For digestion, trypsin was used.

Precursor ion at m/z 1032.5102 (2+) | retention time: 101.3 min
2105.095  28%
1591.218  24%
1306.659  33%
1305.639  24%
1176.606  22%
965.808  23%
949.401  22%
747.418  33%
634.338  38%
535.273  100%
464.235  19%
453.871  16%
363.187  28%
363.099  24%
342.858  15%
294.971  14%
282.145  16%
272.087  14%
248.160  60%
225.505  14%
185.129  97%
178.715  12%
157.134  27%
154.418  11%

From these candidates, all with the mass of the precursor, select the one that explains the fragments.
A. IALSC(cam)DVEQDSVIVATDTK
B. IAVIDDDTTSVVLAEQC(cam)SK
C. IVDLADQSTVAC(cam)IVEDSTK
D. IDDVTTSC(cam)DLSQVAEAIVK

IALSC(cam)DVEQDSVIVATDTK (A). Counting the matched b and y ions gives 8 for A, 1 for B, 1 for C and 0 for D.

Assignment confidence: 0.99
Explained peaks:
248.160  y2
363.187  y3
464.235  y4
535.273  y5
634.338  y6
747.418  y7
1176.606  y11
185.129  b2
157.134  a2
363.099  SC(cam)D internal